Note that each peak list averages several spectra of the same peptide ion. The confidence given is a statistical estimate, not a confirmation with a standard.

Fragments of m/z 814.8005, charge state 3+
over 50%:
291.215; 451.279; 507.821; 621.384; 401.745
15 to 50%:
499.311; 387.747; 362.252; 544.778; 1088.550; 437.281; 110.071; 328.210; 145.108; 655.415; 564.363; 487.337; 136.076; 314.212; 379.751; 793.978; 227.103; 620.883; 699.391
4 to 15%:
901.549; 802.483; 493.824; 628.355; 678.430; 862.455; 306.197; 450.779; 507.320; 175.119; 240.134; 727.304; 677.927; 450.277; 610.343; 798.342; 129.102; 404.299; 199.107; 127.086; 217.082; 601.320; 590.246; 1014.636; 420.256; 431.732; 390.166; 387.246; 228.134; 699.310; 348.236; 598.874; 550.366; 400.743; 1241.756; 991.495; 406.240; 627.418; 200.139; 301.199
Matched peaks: y1 at 291.22 | b5++ at 451.28 | b6++ at 507.82 | b8++ at 621.38 | b4++ at 401.75 | y3 at 499.31 | y2 at 362.25 | y8++ at 544.78 | y8 at 1088.55 | imm. H at 110.07 | b3++ at 328.21 | tag ion at 145.11 | b3 at 655.42 | b7++ at 564.36 | imm. Y at 136.08 | internal-PE at 227.10 | y5 at 699.39 | b5 at 901.55 | b4 at 802.48 | y4 at 628.36 | b9++ isotope at 678.43 | y6 at 862.46 | internal-PEYAEH at 727.30 | b9++ at 677.93 | y4-H2O at 610.34 | internal-PE-CO at 199.11 | y9++ at 601.32 | internal-PEYAE at 590.25 | b6 at 1014.64 | y6++ at 431.73 | internal-PEY at 390.17 | internal-LN at 228.13 | b8 at 1241.76 | y7 at 991.50 | a3 at 627.42 | internal-LN-CO at 200.14
Sequence: (itraq4)-K(itraq4)THFVLLNIPEYAEHAK(itraq4) - high
Modified residues: an iTRAQ 4-plex tag on the N-terminus, an iTRAQ 4-plex tag on K1 and an iTRAQ 4-plex tag on K17
Elemental formula: C106[13C]9H180N27[15N]3O28
Intensity explained: 74%
Order not fixed by the main ion series: K1-H3

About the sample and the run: The specimen is from Plasmodium falciparum. MS/MS fragmentation: HCD.